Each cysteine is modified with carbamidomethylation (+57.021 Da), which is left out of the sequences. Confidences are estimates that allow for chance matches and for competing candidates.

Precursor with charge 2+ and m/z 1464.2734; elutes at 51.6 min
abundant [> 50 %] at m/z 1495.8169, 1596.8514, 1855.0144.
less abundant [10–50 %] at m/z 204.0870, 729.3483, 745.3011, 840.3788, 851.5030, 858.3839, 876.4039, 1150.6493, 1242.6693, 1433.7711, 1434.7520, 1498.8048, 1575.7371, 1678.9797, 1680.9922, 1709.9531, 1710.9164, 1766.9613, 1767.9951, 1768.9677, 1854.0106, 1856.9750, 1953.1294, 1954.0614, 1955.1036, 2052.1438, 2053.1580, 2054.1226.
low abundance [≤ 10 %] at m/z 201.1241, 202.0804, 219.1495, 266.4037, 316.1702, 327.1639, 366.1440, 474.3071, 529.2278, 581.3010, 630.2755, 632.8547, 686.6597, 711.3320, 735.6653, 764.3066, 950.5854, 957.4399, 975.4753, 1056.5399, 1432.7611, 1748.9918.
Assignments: 474.3071 y(4), 851.5030 y(7), 950.5854 y(8), 1242.6693 y(10), 1495.8169 y(13), 1596.8514 y(14), 1709.9531 y(15), 1766.9613 y(16), 1854.0106 y(17), 2052.1438 y(19), 876.4039 b(9), 975.4753 b(10), 1748.9918 y(16)-H2O, 745.3011 b(8)-H2O, 858.3839 b(9)-H2O, 957.4399 b(10)-H2O, 1056.5399 b(11)-H2O, 201.1241 a(2), 1855.0144 y(17) 13C, 2053.1580 y(19) 13C
Shortlist:
* EVTSDSGSIVVSGLTPGVEYVYTISVLR [90%]
Molecular formula: C130H211N31O45 | Theoretical neutral mass: 2926.5175 Da | Mass error: +5.0 ppm | Bonds covered: 11 of 27 | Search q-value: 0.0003 | Observed mass: 2926.532 Da | Stretches of unproven order: E1-I9, P16-V18, E19-Y20, Y22-I24, S25-R28

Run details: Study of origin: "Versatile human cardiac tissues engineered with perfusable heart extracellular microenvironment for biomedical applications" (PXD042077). The sample is from Sus scrofa domesticus. Sample details: material: decellularized heart extracellular matrix hydrogel. The peptides come from proteins digested with trypsin. These are HCD spectra acquired on Q Exactive HF.